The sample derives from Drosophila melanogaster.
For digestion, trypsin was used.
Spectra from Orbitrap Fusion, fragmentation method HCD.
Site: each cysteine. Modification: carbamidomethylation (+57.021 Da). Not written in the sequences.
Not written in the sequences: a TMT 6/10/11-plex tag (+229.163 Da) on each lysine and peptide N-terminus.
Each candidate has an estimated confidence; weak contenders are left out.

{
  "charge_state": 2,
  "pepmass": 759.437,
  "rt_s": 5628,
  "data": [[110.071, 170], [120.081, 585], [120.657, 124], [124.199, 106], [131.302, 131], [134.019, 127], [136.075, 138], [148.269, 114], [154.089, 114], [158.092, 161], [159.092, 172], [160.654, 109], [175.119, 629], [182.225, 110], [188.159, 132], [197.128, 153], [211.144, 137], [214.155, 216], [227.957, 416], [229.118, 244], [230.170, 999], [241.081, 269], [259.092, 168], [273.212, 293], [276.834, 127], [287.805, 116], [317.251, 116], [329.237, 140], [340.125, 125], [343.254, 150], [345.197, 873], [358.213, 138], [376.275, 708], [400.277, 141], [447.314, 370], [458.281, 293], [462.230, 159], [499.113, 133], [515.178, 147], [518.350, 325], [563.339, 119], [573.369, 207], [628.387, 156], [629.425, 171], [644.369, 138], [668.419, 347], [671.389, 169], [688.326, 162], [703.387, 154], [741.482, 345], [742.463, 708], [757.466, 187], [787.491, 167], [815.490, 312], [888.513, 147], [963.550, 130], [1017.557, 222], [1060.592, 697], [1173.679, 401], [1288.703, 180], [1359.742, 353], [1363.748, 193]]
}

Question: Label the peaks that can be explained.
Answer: {"175.119": "y_1", "703.387": "y_6", "1060.592": "y_9", "1173.679": "y_10", "345.197": "b_1", "458.281": "b_2", "668.419": "b_4", "815.490": "b_5", "158.092": "y_1-17", "787.491": "a_5", "358.213": "int. PLF", "120.081": "F immonium", "159.092": "W immonium", "230.170": "whole tag"}

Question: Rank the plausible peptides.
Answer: DLPLFWGSVVR [0.99]

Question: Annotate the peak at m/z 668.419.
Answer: m/z: 668.419 | Ion: b_4 | Description: the first 4 residues (DLPL), charge 1+